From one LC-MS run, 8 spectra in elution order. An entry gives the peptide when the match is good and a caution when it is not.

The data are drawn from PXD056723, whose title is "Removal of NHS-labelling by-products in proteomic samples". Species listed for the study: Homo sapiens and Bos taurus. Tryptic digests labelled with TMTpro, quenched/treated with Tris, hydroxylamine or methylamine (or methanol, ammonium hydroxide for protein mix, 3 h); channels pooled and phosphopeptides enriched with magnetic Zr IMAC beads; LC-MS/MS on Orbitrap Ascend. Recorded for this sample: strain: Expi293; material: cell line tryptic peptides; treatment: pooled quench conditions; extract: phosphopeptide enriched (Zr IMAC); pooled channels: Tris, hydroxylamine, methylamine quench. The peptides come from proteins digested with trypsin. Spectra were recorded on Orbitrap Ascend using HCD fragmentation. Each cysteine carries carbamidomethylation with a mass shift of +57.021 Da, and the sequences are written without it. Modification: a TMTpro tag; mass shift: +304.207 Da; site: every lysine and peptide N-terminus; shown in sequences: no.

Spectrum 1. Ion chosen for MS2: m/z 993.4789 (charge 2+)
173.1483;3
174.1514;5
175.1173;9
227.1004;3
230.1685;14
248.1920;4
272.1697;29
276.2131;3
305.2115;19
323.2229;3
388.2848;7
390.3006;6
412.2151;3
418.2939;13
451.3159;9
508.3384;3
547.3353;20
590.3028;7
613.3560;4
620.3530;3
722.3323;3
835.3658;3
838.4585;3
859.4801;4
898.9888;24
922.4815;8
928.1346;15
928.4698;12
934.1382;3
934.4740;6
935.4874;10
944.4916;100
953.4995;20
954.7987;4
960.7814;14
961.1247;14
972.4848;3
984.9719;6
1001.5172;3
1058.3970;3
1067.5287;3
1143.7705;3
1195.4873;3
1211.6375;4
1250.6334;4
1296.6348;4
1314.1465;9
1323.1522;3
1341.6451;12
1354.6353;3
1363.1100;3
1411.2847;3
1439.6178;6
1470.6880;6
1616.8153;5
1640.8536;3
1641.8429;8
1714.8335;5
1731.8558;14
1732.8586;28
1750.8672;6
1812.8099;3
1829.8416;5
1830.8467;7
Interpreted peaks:
- 175.1173: y1
- 272.1697: y2
- 1439.6178: y12
- 418.2939: b1
- 547.3353: b2
- 859.4801: b5
- 1341.6451: y12-H3PO4
- 1470.6880: y13-H3PO4
- 1616.8153: b12-H3PO4
- 390.3006: a1
- 944.4916: parent-H3PO4++
- 984.9719: parent-NH3++
- 412.2151: internal PTNV
- 305.2115: whole tag
Best hit: LEPTNVQTVTCS[+79.9663]PR [likely]; alternatively LEPTNVQT[+79.9663]VTCSPR [unlikely]
Too few site-determining ions to place the modification firmly.
Taxon: Homo sapiens

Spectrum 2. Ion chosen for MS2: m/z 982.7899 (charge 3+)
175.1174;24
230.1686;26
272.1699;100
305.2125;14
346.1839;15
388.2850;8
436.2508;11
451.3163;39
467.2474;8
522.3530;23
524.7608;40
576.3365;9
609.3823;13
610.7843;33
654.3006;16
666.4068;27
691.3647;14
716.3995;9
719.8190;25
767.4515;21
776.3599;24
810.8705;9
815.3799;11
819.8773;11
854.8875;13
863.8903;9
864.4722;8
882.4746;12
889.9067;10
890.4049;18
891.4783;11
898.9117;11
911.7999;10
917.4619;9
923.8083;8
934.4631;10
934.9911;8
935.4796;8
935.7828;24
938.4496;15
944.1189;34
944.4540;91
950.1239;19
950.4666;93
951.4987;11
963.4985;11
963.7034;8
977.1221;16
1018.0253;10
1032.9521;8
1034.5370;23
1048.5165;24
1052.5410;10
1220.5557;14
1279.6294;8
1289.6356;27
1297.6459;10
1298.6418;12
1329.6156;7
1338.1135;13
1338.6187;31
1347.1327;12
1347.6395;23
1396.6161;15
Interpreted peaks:
- 451.3163: y1
- 522.3530: y2
- 609.3823: y3
- 666.4068: y4
- 767.4515: y5
- 882.4746: y6
- 863.8903: y14++
- 576.3365: b2
- 691.3647: b3
- 346.1839: b3++
- 467.2474: b5++
- 1048.5165: b6
- 524.7608: b6++
- 1220.5557: b8
- 610.7843: b8++
- 654.3006: b9++
- 719.8190: b10++
- 776.3599: b11++
- 819.8773: b12++
- 898.9117: b14++
- 864.4722: y6-H2O
- 951.4987: y7-H3PO4
- 1052.5410: y8-H3PO4
- 1297.6459: y11-H3PO4
- 810.8705: b12-H2O++
- 854.8875: b13-NH3++
- 889.9067: b14-H2O++
- 890.4049: b14-NH3++
- 950.1239: parent-H3PO4+++
- 305.2125: whole tag
- 1298.6418: y11-H3PO4 isotope
Best hit: RDDIEDGDSMISSATS[+79.9663]DTGSAK [probable]; alternatively RDDIEDGDSMISSAT[+79.9663]SDTGSAK [unlikely]
Too few site-determining ions to place the modification firmly.
Elemental formula: C103[13C]14H195N28[15N]4O51PS; Mass error: +0.7 ppm; Matched intensity: 42%; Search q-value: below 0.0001

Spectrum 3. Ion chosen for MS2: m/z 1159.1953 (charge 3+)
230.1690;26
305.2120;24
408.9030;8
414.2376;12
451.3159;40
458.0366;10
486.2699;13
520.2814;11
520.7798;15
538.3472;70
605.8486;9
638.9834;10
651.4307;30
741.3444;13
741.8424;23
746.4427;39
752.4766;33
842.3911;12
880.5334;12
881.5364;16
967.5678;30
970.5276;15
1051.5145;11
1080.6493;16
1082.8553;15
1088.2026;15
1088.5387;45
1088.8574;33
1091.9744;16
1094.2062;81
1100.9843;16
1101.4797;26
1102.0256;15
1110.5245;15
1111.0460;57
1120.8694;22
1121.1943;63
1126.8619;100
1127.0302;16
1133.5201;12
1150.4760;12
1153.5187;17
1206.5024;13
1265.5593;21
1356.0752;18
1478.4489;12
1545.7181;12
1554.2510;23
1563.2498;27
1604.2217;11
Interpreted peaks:
- 451.3159: y1
- 538.3472: y2
- 651.4307: y3
- 752.4766: y4
- 880.5334: y5
- 967.5678: y6
- 1080.6493: y7
- 746.4427: b4
- 970.5276: b6
- 520.2814: b7-H3PO4++
- 1153.5187: parent-NH3+++
- 305.2120: whole tag
Best hit: GLRDSHS[+79.9663]S[+79.9663]EEDEASSQTDLSQTISK [unlikely]; alternatively GLRDSHS[+79.9663]SEEDEAS[+79.9663]SQTDLSQTISK [unlikely]; alternatively GLRDSHS[+79.9663]SEEDEASS[+79.9663]QTDLSQTISK [unlikely]; alternatively GLRDSHS[+79.9663]SEEDEASSQT[+79.9663]DLSQTISK [unlikely]
Too few site-determining ions to place the modification firmly.

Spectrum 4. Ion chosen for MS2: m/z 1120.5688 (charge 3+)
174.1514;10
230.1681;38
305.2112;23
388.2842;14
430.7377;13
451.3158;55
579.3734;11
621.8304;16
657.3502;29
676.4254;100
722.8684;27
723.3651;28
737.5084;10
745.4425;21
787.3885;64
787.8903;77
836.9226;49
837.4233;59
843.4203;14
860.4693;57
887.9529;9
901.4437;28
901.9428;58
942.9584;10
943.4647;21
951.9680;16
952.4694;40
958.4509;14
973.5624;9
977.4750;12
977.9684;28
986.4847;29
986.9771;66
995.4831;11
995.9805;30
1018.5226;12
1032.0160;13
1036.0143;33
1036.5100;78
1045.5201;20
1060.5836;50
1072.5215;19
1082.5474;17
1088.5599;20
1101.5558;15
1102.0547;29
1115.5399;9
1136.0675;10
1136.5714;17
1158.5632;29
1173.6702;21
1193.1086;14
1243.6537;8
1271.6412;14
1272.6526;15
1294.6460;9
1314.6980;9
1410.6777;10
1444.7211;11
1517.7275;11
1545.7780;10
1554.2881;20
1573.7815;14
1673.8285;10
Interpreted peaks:
- 451.3158: y1
- 579.3734: y2
- 676.4254: y3
- 843.4203: y4
- 958.4509: y5
- 1158.5632: y7
- 1271.6412: y8
- 737.5084: b1
- 621.8304: b5++
- 657.3502: b6++
- 1444.7211: b7
- 722.8684: b7++
- 1573.7815: b8
- 787.3885: b8++
- 836.9226: b9++
- 901.4437: b10++
- 951.9680: b11++
- 995.4831: b12++
- 1101.5558: b14++
- 745.4425: y4-H3PO4
- 860.4693: y5-H3PO4
- 430.7377: y5-H3PO4++
- 973.5624: y6-H3PO4
- 1060.5836: y7-H3PO4
- 1173.6702: y8-H3PO4
- 942.9584: b11-H2O++
- 986.4847: b12-H2O++
- 986.9771: b12-NH3++
- 1036.0143: b13-H2O++
- 1036.5100: b13-NH3++
- 1136.0675: b15-H2O++
- 1193.1086: b16-NH3++
- 1545.7780: a8
- 305.2112: whole tag
- 723.3651: b7++ isotope
- 787.8903: b8++ isotope
- 837.4233: b9++ isotope
- 901.9428: b10++ isotope
- 943.4647: b11-H2O++ isotope
- 1102.0547: b14++ isotope
- 1136.5714: b15-H2O++ isotope
- 1272.6526: y8 isotope
Best hit: KECSEAMEVETSVISIDS[+79.9663]PQK [confident]
Elemental formula: C121[13C]21H239N28[15N]6O51PS2; Mass error: -0.4 ppm; Matched intensity: 77%; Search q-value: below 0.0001; Taxon: Homo sapiens

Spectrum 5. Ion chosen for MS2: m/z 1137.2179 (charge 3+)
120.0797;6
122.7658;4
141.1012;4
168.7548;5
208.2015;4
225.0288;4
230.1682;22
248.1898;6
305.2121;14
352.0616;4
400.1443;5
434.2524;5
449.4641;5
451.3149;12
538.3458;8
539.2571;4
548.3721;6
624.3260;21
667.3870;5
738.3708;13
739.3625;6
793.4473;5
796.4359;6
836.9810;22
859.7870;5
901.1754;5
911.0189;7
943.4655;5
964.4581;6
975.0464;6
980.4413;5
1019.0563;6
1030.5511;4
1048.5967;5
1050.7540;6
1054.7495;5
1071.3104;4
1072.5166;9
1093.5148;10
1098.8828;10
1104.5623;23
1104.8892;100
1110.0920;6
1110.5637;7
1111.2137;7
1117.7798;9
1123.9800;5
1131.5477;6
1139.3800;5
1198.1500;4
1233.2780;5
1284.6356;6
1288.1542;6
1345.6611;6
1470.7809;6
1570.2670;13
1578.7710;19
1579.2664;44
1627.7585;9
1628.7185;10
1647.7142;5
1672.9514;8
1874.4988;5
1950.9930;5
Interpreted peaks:
- 451.3149: y1
- 538.3458: y2
- 667.3870: y3
- 796.4359: y4
- 1672.9514: y9
- 836.9810: y9++
- 975.0464: y11++
- 624.3260: b3
- 738.3708: b4
- 964.4581: b6
- 1093.5148: b7
- 1110.0920: y14-H3PO4++
- 1104.5623: parent-H3PO4+++
- 1131.5477: parent-NH3+++
- 120.0797: imm(F)
- 305.2121: whole tag
Best hit: GFDNPEENS[+79.9663]SEFPVTFKEESK [possible]; alternatively GFDNPEENSS[+79.9663]EFPVTFKEESK [possible]
Too few site-determining ions to place the modification firmly.
Taxon: Homo sapiens

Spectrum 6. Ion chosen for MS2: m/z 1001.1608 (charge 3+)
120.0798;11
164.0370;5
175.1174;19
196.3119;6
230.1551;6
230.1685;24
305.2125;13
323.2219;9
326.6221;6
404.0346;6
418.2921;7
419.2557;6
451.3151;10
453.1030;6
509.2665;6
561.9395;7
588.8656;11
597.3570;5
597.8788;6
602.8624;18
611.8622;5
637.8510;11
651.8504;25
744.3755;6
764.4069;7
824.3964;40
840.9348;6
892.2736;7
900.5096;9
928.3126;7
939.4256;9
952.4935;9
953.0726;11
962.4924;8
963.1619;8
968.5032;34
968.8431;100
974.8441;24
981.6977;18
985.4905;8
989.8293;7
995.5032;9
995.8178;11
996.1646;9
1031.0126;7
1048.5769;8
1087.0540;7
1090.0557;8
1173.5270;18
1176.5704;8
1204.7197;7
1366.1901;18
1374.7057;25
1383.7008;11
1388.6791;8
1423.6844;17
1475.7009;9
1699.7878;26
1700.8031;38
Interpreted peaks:
- 175.1174: y1
- 824.3964: y7
- 939.4256: y8
- 1173.5270: y10
- 1699.7878: y15
- 419.2557: b1
- 651.8504: b6++
- 764.4069: b8++
- 1204.7197: b6-H3PO4
- 602.8624: b6-H3PO4++
- 968.5032: parent-H3PO4+++
- 995.5032: parent-NH3+++
- 120.0798: imm(F)
- 305.2125: whole tag
- 968.8431: parent-H3PO4+++ isotope
- 1700.8031: y15 isotope
Best hit: NS[+79.9663]NKGLPQSTISFDGIYANMR [probable]
Elemental formula: C115[13C]14H208N31[15N]4O42PS; Mass error: -14.0 ppm; Matched intensity: 48%; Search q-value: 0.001; Taxon: Homo sapiens

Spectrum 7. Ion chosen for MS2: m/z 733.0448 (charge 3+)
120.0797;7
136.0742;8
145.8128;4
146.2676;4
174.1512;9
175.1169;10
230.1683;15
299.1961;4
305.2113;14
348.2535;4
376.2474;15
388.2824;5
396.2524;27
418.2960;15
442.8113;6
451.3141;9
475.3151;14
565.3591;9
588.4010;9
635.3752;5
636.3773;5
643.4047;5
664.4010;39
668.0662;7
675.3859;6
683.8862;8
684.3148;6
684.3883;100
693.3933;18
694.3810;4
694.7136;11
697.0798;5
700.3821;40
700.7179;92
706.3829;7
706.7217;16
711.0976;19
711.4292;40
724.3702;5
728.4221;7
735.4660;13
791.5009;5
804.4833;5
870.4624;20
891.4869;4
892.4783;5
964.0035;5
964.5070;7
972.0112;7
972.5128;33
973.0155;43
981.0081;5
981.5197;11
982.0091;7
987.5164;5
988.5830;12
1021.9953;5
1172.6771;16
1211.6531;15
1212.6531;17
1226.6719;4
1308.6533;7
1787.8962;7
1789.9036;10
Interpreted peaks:
- 175.1169: y1
- 791.5009: y4
- 396.2524: y4++
- 418.2960: b1
- 565.3591: b2
- 728.4221: b3
- 891.4869: b4
- 1308.6533: b8-H3PO4
- 700.3821: parent-H3PO4+++
- 120.0797: imm(F)
- 136.0742: imm(Y)
- 305.2113: whole tag
- 700.7179: parent-H3PO4+++ isotope
Best hit: IFYYFSNS[+79.9663]PSKR [likely]; alternatively IFYYFS[+79.9663]NSPSKR [unlikely]
Too few site-determining ions to place the modification firmly.

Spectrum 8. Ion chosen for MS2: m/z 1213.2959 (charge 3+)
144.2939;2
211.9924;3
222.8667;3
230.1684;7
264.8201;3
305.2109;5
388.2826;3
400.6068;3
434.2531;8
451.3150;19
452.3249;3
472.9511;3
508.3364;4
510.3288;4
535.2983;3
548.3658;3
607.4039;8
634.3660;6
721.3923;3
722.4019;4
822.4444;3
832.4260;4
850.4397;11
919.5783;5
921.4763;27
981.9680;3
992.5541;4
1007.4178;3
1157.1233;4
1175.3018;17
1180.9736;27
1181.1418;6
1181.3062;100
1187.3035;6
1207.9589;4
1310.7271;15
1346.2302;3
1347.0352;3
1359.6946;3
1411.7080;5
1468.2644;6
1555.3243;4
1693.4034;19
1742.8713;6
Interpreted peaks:
- 451.3150: y1
- 607.4039: y3
- 919.5783: y6
- 434.2531: b1
- 535.2983: b2
- 634.3660: b3
- 721.3923: b4
- 850.4397: b5
- 921.4763: b6
- 832.4260: b5-H2O
- 822.4444: a5
- 305.2109: whole tag
Best hit: ETVSEAPPLLFS[+79.9663]DEEEKEAQLGVK [probable]
Elemental formula: C140[13C]21H261N30[15N]6O55P; Mass error: -9.3 ppm; Matched intensity: 27%; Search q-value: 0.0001